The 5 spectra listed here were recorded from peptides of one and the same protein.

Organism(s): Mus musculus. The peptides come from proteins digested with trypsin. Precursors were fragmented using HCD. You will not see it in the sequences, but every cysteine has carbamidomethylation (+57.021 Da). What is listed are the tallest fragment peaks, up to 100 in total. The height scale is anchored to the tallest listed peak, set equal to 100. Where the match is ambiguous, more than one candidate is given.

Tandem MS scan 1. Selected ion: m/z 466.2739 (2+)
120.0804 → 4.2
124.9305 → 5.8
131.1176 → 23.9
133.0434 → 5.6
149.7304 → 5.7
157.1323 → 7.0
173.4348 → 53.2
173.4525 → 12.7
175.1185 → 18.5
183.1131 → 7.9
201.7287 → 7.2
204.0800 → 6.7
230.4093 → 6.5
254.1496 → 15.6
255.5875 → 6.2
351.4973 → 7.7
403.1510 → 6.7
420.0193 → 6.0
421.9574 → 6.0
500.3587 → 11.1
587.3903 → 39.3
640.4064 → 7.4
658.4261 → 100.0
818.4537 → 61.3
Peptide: LCASLLVR 99%
Marked peaks: 133.04 -> immonium C(cam), 175.12 -> y1, 500.36 -> y4, 587.39 -> y5, 640.41 -> y6-H2O, 658.43 -> y6, 818.45 -> y7

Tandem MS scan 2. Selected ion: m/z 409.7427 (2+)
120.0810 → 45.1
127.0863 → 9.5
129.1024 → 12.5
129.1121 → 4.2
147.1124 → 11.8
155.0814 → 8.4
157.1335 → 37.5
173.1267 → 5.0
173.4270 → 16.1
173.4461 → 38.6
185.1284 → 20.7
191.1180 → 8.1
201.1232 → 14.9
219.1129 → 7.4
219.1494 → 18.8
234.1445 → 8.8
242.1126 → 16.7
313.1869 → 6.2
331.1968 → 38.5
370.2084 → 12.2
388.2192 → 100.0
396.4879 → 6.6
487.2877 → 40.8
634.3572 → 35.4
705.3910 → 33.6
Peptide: LAFVGPSK 99%
Marked peaks: 120.08 -> immonium F, 127.09 -> int. GP-CO, 129.10 -> y1-H2O, 147.11 -> y1, 155.08 -> int. GP, 157.13 -> a2, 185.13 -> b2, 191.12 -> int. AF-CO, 219.11 -> int. AF, 234.14 -> y2, 242.11 -> int. GPS, 313.19 -> y3-H2O, 331.20 -> y3, 370.21 -> y4-H2O, 388.22 -> y4, 487.29 -> y5, 634.36 -> y6, 705.39 -> y7

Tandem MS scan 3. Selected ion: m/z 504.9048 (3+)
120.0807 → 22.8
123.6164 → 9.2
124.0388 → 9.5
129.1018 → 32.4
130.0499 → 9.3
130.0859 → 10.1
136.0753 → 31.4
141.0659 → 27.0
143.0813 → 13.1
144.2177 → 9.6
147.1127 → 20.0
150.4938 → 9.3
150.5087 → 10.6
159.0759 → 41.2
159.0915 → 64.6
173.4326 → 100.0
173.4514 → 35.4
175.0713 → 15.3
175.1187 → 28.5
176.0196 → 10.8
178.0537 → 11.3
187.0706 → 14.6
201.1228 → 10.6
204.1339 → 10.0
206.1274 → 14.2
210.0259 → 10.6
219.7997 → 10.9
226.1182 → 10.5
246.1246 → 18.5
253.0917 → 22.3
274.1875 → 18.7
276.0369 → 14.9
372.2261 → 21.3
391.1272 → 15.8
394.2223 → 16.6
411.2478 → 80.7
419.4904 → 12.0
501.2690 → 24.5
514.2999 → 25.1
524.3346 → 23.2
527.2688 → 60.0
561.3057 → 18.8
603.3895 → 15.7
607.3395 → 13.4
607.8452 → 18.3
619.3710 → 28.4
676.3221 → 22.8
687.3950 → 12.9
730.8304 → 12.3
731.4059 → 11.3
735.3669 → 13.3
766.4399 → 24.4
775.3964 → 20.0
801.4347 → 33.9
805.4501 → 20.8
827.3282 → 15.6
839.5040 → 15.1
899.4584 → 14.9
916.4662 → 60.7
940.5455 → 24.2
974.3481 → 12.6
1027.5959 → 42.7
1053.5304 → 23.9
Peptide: GESWHDNYIHVR 99%
Marked peaks: 136.08 -> immonium Y, 159.08 -> a2, 159.09 -> immonium W, 175.12 -> y1, 187.07 -> b2, 206.13 -> y3++, 274.19 -> y2, 394.22 -> y3-NH3, 411.25 -> y3, 524.33 -> y4, 527.27 -> y8++, 687.40 -> y5, 801.43 -> y6, 916.47 -> y7, 1053.53 -> y8

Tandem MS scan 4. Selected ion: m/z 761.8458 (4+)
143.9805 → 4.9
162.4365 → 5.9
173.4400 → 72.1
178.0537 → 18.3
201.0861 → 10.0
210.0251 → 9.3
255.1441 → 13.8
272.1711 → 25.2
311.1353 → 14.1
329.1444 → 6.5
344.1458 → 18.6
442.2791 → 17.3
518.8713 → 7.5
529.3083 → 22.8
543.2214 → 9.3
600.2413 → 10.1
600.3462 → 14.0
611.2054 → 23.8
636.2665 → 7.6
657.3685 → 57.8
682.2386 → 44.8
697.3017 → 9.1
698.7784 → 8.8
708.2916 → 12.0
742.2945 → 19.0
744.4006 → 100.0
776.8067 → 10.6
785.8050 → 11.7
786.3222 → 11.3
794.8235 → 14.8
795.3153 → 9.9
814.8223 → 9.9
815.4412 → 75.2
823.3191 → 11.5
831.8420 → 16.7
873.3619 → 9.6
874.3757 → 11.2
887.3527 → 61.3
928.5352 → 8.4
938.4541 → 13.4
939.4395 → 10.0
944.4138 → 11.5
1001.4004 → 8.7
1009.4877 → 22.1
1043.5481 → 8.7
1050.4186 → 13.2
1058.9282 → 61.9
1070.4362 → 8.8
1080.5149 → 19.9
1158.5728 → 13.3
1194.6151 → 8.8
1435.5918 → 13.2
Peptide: DGGDHEAPPGHEAGSSSGQLDDLASGASGLPR 99%
Marked peaks: 201.09 -> int. EA, 255.14 -> y2-NH3, 272.17 -> y2, 344.15 -> int. LDD, 442.28 -> y4, 529.31 -> y5, 600.24 -> b12++, 600.35 -> y6, 611.21 -> b6, 657.37 -> y7, 682.24 -> b7, 698.78 -> b15-H2O++, 742.29 -> b16-H2O++, 744.40 -> y8, 785.81 -> b17-H2O++, 794.82 -> b17++, 815.44 -> y9, 823.32 -> b18++, 887.35 -> b19++, 928.54 -> y10, 1001.40 -> b21++, 1043.55 -> y11, 1050.42 -> b22-NH3++, 1058.93 -> b22++, 1070.44 -> b11, 1158.57 -> y12

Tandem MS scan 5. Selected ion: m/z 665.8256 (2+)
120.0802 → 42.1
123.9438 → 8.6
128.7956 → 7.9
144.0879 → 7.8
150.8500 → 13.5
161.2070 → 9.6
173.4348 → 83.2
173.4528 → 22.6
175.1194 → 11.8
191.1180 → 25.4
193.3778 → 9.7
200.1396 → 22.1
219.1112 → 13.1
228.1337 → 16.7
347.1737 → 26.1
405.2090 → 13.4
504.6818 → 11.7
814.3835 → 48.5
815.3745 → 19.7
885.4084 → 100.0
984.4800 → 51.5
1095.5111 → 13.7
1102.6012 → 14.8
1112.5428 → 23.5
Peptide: AFQVAFFDETR 99%
Marked peaks: 120.08 -> immonium F, 175.12 -> y1, 191.12 -> a2, 200.14 -> int. QV-CO, 219.11 -> b2, 228.13 -> int. QV, 347.17 -> b3, 405.21 -> y3, 814.38 -> y6, 885.41 -> y7, 984.48 -> y8, 1095.51 -> y9-NH3, 1112.54 -> y9

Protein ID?
WD repeat-containing protein 90 (Wdr90, Q6ZPG2).